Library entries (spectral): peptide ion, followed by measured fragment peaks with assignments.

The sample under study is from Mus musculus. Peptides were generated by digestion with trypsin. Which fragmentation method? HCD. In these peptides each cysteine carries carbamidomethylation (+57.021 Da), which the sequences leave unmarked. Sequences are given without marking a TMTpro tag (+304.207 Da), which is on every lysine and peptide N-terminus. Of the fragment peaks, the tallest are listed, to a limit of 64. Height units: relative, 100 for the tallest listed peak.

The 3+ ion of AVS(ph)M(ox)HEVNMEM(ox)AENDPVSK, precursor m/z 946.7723
138.055=4%,178.384=17%,178.391=10%,230.170=6%,305.214=6% (tag ion),367.740=7% (y(4)^2),376.251=8% (b(1)),382.722=4%,
388.288=5%,400.724=8%,414.722=9% (b(5)-H3PO4^2),447.243=8%,451.320=25% (y(1)),465.245=8%,475.320=5% (b(2)),479.243=28% (b(6)-H3PO4^2),
496.778=5%,528.231=5% (b(6)^2),528.777=14% (b(7)-H3PO4^2),538.352=45% (y(2)),544.341=8% (b(3)-H3PO4),553.800=10%,585.798=19% (b(8)-H3PO4^2),619.321=5%,
635.288=4%,637.420=8% (y(3)),651.320=6% (b(9)-H3PO4^2),651.819=8% (b(9)-H3PO4^2+i),684.343=8%,691.376=4% (b(4)-H3PO4),715.840=13% (b(10)-H3PO4^2),716.342=14% (b(10)-H3PO4^2+i),
725.357=5% (b(4)-CH4SO),733.469=5%,734.473=100% (y(4)),757.359=7%,757.860=13%,764.827=5% (b(10)^2),765.330=6% (b(10)^2+i),789.358=8% (b(4)),
789.859=12%,793.380=7%,806.847=6%,825.379=5%,848.480=5%,849.500=16% (y(5)),857.900=5%,887.439=7%,
889.897=5%,893.114=13%,914.443=7%,914.922=6%,940.431=4%,957.479=7% (b(6)-H3PO4),963.543=15% (y(6)),971.934=7%,
972.434=18%,992.549=4%,995.425=6%,1004.434=11%,1056.552=5% (b(7)-H3PO4),1092.584=7% (y(7)),1163.622=9% (y(8)),1310.657=4% (y(9))
Est. probability: 99%

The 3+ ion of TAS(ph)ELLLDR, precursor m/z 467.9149
112.087=2% (imm. R-NH3),116.071=3%,143.082=2%,149.462=2%,149.467=4%,149.472=4%,149.477=2%,153.066=2%,
158.056=3%,158.092=6% (y(1)-NH3),175.119=57% (y(1)),178.383=3%,178.389=9%,189.637=2%,199.071=7%,199.180=10% (int LL-CO),
227.175=5% (int LL),229.118=4% (int LD),230.170=3%,242.113=9%,255.109=2%,258.661=2% (y(4)^2),259.666=3%,266.150=2%,
273.119=15% (y(2)-NH3),282.177=3%,290.146=22% (y(2)),305.214=7% (tag ion),312.155=2%,315.183=8%,323.686=3%,324.188=75%,
324.202=3%,329.180=3%,338.185=17%,362.236=6%,371.724=5%,378.267=5% (a(1)),385.721=2%,386.203=7% (y(3)-NH3),
388.251=5%,403.230=97% (y(3)),406.262=32% (b(1)),429.253=2%,435.257=3% (precursor-H3PO4^3),449.303=3% (a(2)),459.289=2% (b(2)-H2O),477.299=16% (b(2)),
494.326=13%,499.286=5% (y(4)-NH3),516.314=96% (y(4)),546.320=16% (b(3)-H3PO4),563.347=5%,629.398=26% (y(5)),647.368=18%,657.353=3%,
674.361=3%,675.363=100% (b(4)-H3PO4),740.429=5% (y(6)-H2O),760.452=12%,773.340=3% (b(4)),788.447=40% (b(5)-H3PO4),809.451=2%,901.531=3% (b(6)-H3PO4)
Est. probability: 99%

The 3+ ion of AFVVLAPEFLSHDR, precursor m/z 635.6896
120.081=17% (imm. F),136.076=5%,140.603=3%,140.837=4%,143.454=3%,149.487=4%,167.702=3%,175.119=11% (y(1)),
178.382=18%,178.389=100%,199.108=10% (int PE-CO),204.439=3%,205.027=3%,211.144=5%,213.159=5% (int VL),227.102=17% (int PE),
231.173=4%,239.986=4%,267.577=4%,274.690=4%,298.141=4% (int APE),305.215=8% (tag ion),342.949=4%,348.256=5% (a(1)),
361.232=11%,376.083=4%,376.251=12% (b(1)),389.625=4%,393.005=4%,400.832=4%,418.299=6%,427.204=5% (y(3)),
447.289=10%,451.320=25%,500.746=16% (y(8)^2),504.378=4%,514.236=15% (y(4)),523.320=26% (b(2)),548.373=29%,554.626=6%,
594.394=9% (a(3)),622.388=81% (b(3)),627.321=13% (y(5)),647.963=4%,655.274=5%,689.415=5%,693.463=6% (a(4)),721.456=87% (b(4)),
774.389=16% (y(6)),775.392=18%,826.377=5%,834.540=15% (b(5)),903.430=16% (y(7)),905.575=5% (b(6)),906.580=7%,983.470=5%,
1000.484=57% (y(8)),1001.486=86%,1071.523=8% (y(9)),1072.522=21%,1184.602=9% (y(10)),1185.609=15%,1452.203=4%,1711.810=5%
Est. probability: 99%

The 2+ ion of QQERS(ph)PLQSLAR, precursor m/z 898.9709
175.119=4% (y(1)),178.387=5%,224.102=1%,305.214=1% (tag ion),374.236=7%,433.273=2% (b(1)),446.272=3% (y(4)),561.332=1% (b(2)),
574.331=1% (y(5)),652.353=1%,690.375=2% (b(3)),766.457=1% (y(7)-H2O),771.932=3%,784.468=11% (y(7)),819.967=2%,828.972=5%,
832.464=1%,834.977=1%,835.985=3%,840.978=8%,841.470=19%,846.476=2% (b(4)),849.982=100% (precursor-H3PO4^2),853.489=2% (y(8)-H3PO4),
858.988=44%,889.966=2% (precursor-H2O^2),890.459=3% (precursor-NH3^2),915.497=9% (b(5)-H3PO4),1009.589=1% (y(9)-H3PO4),1130.545=1%,1131.547=2%,1227.596=2%,
1228.599=4%,1323.648=1%,1324.651=3%,1325.652=10%,1524.828=2%,1526.815=1%,1541.750=1%,1542.852=1%,
1543.754=1%,1559.882=2%,1566.817=1%,1569.826=1%,1570.829=2%,1572.837=2%
Est. probability: 99%